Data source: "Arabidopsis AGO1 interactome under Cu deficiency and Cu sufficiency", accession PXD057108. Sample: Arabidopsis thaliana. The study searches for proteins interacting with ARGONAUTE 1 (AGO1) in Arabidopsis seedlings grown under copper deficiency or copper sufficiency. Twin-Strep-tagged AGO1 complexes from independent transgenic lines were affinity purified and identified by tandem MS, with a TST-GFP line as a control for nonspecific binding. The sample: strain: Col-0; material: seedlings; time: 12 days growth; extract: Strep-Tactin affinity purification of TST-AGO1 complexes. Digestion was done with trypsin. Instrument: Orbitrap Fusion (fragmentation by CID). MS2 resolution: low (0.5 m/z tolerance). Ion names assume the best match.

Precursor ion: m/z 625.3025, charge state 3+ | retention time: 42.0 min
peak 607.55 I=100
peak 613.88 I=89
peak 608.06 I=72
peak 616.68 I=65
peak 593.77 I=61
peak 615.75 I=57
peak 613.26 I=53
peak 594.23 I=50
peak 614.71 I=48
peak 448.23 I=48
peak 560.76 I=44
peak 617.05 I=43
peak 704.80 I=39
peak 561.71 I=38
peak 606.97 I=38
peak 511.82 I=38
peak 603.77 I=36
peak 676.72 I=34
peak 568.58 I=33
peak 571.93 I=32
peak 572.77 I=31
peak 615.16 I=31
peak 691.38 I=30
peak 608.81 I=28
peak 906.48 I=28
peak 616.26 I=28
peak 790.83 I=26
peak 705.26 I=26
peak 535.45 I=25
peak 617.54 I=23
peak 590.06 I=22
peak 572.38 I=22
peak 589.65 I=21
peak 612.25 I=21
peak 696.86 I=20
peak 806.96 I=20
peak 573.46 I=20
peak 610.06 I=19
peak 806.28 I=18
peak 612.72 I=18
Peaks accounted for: y(4) at 448.23, b(9)^2+ at 535.45, y(7) at 691.38, b(8) at 906.48
Peptide call: IYSADQEVYNGSVTTAR
Est. probability: 90%
Modified residues: none; Elemental formula: C80H124N22O30; Calculated mass: 1872.8854 Da; Error: +0.2 ppm; Backbone bonds with an ion: 4 of 16; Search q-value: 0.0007; Observed mass: 1872.886 Da; Stretches of unproven order: I1-V8, G11-V13, T14-R17